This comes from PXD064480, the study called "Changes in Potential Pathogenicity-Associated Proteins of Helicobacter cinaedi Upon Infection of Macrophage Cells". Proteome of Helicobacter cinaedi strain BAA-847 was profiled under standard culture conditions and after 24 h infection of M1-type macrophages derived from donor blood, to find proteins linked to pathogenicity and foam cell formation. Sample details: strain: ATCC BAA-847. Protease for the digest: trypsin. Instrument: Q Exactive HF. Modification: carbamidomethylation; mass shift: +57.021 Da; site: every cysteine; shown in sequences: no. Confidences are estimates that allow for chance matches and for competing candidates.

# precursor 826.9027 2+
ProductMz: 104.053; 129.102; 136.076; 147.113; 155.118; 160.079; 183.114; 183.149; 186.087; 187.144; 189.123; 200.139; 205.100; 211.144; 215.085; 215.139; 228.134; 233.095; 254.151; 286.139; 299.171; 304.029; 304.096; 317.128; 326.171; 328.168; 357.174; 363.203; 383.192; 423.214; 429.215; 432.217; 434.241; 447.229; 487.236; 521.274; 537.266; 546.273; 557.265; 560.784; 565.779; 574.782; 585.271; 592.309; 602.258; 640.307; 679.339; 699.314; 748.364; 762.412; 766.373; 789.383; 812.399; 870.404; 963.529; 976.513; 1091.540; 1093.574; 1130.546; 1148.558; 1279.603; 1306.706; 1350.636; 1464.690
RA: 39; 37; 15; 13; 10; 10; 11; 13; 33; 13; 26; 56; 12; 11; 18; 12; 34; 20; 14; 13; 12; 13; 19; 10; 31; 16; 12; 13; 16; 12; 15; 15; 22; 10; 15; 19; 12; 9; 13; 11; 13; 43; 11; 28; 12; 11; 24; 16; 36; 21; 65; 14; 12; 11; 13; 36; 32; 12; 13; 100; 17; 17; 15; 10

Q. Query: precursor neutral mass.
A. 1651.791 Da, found by subtracting 1.00728 from the m/z and multiplying the difference by 2.

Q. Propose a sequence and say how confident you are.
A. {"KAYASASSPIDGMANLG": 0.99}

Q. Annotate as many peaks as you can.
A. b12 1148.56; b8 766.37; b2 200.14; b12^2+ 574.78; immonium M 104.05; b8-H2O 748.36; b10 976.51; internal-NL 228.13; internal-AN 186.09; b11 1091.54; internal-PID 326.17; b6 592.31; y2 189.12; b7 679.34; b4 434.24; b5 521.27; internal-DGM 304.10; b13 1279.60; internal-PIDG 383.19; immonium Y 136.08; b14 1350.64; b9^2+ 432.22; b16^2+ 789.38; y3-NH3 286.14; b12-H2O^2+ 565.78; b12-H2O 1130.55; internal-PI-CO 183.15; b3 363.20; b11-H2O^2+ 537.27; y4-NH3 357.17; internal-ANL 299.17; b9-H2O^2+ 423.21; b2-NH3 183.11; y9-NH3 870.40; b13^2+ 640.31; internal-PI 211.14; internal-PIDGMA 585.27; internal-MAN 317.13; b15 1464.69; b11^2+ 546.27

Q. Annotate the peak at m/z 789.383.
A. m/z 789.383 = b16^2+; the first 16 residues (KAYASASSPIDGMANL), charge 2+.

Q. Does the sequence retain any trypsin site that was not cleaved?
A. Cleavage did not occur after K1; the total is 1.

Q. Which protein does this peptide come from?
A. Thiazole synthase (thiG, A0AAI8QGZ0), residues 244 to 260.

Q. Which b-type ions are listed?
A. b2, b3, b4, b5, b6, b7, b8, b9, b10, b11, b12, b13, b14, b15 and b16.